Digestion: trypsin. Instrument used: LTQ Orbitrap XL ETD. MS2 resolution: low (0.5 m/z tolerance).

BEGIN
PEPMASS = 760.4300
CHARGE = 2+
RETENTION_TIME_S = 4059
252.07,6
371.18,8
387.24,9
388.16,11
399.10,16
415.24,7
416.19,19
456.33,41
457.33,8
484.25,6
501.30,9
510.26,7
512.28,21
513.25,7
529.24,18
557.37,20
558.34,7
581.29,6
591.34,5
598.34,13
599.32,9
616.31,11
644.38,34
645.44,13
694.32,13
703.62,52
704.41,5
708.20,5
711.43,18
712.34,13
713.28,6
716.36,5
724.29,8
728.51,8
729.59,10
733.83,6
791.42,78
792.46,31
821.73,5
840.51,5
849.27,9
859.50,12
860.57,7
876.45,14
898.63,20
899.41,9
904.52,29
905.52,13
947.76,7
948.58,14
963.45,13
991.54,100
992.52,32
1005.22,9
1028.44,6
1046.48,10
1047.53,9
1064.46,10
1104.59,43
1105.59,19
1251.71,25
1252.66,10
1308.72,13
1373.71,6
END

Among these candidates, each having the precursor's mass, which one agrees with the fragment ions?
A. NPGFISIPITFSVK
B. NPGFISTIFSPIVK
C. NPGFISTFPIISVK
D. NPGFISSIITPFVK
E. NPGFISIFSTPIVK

The answer is NPGFISIFSTPIVK, option E. Matched b and y ions stand at 14 for A, 12 for B, 10 for C, 12 for D and 18 for E.

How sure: confident
Marked peaks:
252.07  b3-NH3+
387.24  y7-H2O++
388.16  a4+
399.10  b4-NH3+
416.19  b4+
456.33  y4+
457.33  y4+ iso1
501.30  a5+
512.28  b5-NH3+
513.25  b5-NH3+ iso1
529.24  b5+
557.37  y5+
558.34  y5+ iso1
598.34  b6-H2O+
616.31  b6+
644.38  y6+
645.44  y6+ iso1
703.62  y13++
711.43  b7-H2O+
791.42  y7+
792.46  y7+ iso1
859.50  b8-NH3+
860.57  b8-NH3+ iso1
876.45  b8+
904.52  y8+
905.52  y8+ iso1
963.45  b9+
991.54  y9+
992.52  y9+ iso1
1046.48  b10-H2O+
1064.46  b10+
1104.59  y10+
1105.59  y10+ iso1
1251.71  y11+
1252.66  y11+ iso1
1308.72  y12+
1373.71  b13+